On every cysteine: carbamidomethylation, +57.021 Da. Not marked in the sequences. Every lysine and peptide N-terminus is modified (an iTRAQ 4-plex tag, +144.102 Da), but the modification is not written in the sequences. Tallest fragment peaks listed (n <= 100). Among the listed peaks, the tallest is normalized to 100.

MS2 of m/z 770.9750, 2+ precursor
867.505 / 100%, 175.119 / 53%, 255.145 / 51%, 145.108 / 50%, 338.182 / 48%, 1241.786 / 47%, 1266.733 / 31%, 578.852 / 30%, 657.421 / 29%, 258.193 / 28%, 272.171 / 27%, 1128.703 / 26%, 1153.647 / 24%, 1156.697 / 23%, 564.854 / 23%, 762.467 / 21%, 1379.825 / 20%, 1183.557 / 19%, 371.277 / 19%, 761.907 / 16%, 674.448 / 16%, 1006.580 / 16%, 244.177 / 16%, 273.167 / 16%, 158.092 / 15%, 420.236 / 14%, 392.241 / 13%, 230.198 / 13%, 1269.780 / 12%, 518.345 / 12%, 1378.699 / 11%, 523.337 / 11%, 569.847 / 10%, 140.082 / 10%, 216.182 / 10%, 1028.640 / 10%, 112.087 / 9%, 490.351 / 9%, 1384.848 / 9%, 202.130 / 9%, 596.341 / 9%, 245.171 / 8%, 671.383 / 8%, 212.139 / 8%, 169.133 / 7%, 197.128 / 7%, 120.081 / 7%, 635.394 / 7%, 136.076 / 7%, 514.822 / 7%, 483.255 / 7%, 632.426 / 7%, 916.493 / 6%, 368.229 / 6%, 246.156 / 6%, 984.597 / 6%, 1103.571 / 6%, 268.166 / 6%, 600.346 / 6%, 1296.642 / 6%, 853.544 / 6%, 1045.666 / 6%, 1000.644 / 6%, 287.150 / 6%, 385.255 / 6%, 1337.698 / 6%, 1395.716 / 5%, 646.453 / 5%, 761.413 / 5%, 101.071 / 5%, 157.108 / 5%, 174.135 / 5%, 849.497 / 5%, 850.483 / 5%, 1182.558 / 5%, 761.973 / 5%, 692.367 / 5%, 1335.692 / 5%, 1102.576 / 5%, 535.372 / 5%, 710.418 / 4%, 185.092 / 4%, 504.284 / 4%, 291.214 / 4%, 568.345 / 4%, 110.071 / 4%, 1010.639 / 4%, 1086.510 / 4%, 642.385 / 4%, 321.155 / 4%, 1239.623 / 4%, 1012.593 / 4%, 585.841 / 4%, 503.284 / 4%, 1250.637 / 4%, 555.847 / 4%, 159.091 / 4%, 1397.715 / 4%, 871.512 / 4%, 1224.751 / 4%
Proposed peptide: ILFRPVASQLPR 99%
Modified residues: only the fixed ones
Theoretical neutral mass: 1539.9371 Da
Precursor error: -1.1 ppm
Protein's organism: Mus musculus
Neutral mass: 1539.935 Da
Residues the ladder does not order: P5-V6
Fragment assignments:
101.071  Q immonium
112.087  R-NH3 immonium
120.081  F immonium
145.108  intact tag
157.108  y1-H2O
158.092  y1-NH3
169.133  internal-PV-CO
175.119  y1
197.128  internal-PV
230.198  a1
255.145  y2-NH3
258.193  b1
268.166  internal-PVA
272.171  y2
368.229  y3-NH3
371.277  b2
385.255  y3
483.255  internal-PVASQ
490.351  a3
514.822  b8++
518.345  b3
569.847  b9-H2O++
578.852  b9++
585.841  y10++
596.341  internal-PVASQL
600.346  y5
635.394  b10++
642.385  y11++
646.453  a4
657.421  b4-NH3
671.383  y6
674.448  b4
761.973  precursor-H2O++
762.467  precursor-NH3++
849.497  y8-H2O
850.483  y8-NH3
853.544  b6-NH3
867.505  y8
1000.644  a8
1006.580  y9-NH3
1028.640  b8
1128.703  a9
1153.647  y10-NH3
1156.697  b9
1241.786  a10
1266.733  y11-NH3
1269.780  b10

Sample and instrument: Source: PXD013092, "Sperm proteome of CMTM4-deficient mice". Sample organism: Mus musculus. Enzyme used for proteolysis: trypsin. MS/MS acquired on Q Exactive.